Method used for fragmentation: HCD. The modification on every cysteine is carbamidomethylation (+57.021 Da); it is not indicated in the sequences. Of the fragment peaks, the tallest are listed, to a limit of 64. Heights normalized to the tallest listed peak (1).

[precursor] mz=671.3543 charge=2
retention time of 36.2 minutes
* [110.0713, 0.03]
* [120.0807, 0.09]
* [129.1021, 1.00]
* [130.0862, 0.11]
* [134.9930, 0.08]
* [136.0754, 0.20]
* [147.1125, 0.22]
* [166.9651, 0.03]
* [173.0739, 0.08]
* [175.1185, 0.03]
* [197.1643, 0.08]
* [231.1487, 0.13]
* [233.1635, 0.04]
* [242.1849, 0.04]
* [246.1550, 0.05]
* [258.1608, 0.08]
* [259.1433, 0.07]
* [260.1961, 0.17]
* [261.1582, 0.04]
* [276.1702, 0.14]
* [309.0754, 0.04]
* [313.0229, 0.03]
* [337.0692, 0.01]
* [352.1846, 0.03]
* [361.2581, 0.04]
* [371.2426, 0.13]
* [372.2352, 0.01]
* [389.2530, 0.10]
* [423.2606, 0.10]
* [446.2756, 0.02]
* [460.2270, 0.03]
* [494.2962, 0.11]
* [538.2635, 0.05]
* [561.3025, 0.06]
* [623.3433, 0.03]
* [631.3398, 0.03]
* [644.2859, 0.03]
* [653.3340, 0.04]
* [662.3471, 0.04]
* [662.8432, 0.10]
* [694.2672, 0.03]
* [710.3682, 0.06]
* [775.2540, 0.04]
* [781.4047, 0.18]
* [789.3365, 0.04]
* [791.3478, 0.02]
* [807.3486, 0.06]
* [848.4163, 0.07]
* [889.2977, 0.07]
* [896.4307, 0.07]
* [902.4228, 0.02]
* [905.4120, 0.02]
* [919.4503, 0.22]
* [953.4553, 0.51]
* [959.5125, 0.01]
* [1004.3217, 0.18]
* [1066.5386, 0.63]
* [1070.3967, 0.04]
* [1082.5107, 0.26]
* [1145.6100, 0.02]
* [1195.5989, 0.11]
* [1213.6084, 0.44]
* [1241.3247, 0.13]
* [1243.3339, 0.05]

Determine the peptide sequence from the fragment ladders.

The precursor sits at m/z 671.3543 with charge 2+, so the neutral mass is 1340.694 Da.

Stepping through the y ions from the C-terminus, beginning from water plus a proton (19.018):
y1 147.1125: +128.0947 = K
y2 260.1961: +113.0836 = L/I
y3 423.2606: +163.0645 = Y
y4 494.2962: +71.0356 = A
y5 623.3433: +129.0471 = E
y6 710.3682: +87.0249 = S
y7 781.4047: +71.0365 = A
y8 896.4307: +115.0260 = D
y9 953.4553: +57.0246 = G
y10 1066.5386: +113.0833 = L/I
y11 1213.6084: +147.0698 = F
Interval from the last y ion to the full peptide (MH+): 128.09 = K

Reading the b ions from the N-terminus, with a proton (1.007) as the start:
b2 276.1702: +275.1629 = a gap (could be F + K, in either order)
b3 389.2530: +113.0828 = L/I
b4 446.2756: +57.0226 = G
b5 561.3025: +115.0269 = D
b ion 848.4163: +287.1138 = a gap (could be T + W, in either order)
b ion 919.4503: +71.0340 = A
b ion 1082.5107: +163.0604 = Y
b ion 1195.5989: +113.0882 = L/I
Remaining mass between the last b ion and MH+ - H2O: 128.09 = K

The peptide that matches is KFLGDASEAYLK, with a calculated mass of 1340.698 Da. The mass differences alone cannot distinguish L from I.

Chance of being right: 99%
Ion assignments: 120.0807 -> immonium F | 129.1021 -> y1-H2O | 130.0862 -> y1-NH3 | 136.0754 -> immonium Y | 147.1125 -> y1 | 233.1635 -> int. FL-CO | 242.1849 -> y2-H2O | 258.1608 -> b2-H2O | 259.1433 -> b2-NH3 | 260.1961 -> y2 | 261.1582 -> int. FL | 276.1702 -> b2 | 361.2581 -> a3 | 371.2426 -> b3-H2O | 389.2530 -> b3 | 423.2606 -> y3 | 446.2756 -> b4 | 460.2270 -> b9++ | 494.2962 -> y4 | 561.3025 -> b5 | 623.3433 -> y5 | 662.3471 -> precursor-H2O++ | 662.8432 -> precursor-NH3++ | 710.3682 -> y6 | 781.4047 -> y7 | 848.4163 -> b8 | 896.4307 -> y8 | 902.4228 -> b9-NH3 | 919.4503 -> b9 | 953.4553 -> y9 | 1066.5386 -> y10 | 1082.5107 -> b10 | 1195.5989 -> b11 | 1213.6084 -> y11